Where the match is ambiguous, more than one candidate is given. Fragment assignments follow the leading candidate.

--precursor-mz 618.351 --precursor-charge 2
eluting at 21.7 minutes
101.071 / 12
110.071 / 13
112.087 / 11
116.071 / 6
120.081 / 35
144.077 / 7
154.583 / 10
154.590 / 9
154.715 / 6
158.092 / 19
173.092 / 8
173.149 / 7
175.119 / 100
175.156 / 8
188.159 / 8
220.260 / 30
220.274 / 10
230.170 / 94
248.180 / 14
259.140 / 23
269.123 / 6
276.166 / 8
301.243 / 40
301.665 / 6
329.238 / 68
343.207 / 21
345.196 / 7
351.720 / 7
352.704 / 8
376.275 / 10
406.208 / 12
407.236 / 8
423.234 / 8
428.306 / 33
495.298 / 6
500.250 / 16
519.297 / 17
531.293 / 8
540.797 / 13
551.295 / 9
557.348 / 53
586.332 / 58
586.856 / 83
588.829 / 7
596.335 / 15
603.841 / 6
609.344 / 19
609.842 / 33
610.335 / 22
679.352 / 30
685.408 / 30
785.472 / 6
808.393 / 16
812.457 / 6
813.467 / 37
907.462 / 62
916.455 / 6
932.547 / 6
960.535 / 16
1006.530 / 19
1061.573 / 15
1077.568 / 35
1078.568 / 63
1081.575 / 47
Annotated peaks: y1 +R = 175.119, y2 +T = 276.166, y3 +F = 423.234, y4 +Q = 551.295, y5 +Q = 679.352, y6 +E = 808.393, y7 +V = 907.462, b1 +[TMT6plex]-V = 329.238, b2 +V = 428.306, b3 +E = 557.348, b4 +Q = 685.408, b5 +Q = 813.467, b6 +F = 960.535, b7 +T = 1061.573, y1-NH3 = 158.092, y2-NH3 = 259.140, y3-NH3 = 406.208, a1 = 301.243, a5 = 785.472, p-H2O 2+ = 609.344, p-NH3 2+ = 609.842, Imm-Q = 101.071, Imm-R-NH3 = 112.087, Imm-F = 120.081, whole tag = 230.170
Best match: [TMT6plex]-VVEQQFTR
ID confidence: secure, 99%
Other possibilities: none found
Bond coverage: 7 of 7 | Observed mass: 1234.687 Da | Order taken from the database: none

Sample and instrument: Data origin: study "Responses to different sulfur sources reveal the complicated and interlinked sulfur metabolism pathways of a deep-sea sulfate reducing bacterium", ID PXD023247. The sample is from Oceanidesulfovibrio marinus. Sample conditions: run type: fraction series; strain: CS1; material: cells. Proteins were cut into peptides with trypsin. Mass spectrometer: Q Exactive Plus. Fragmentation method: HCD.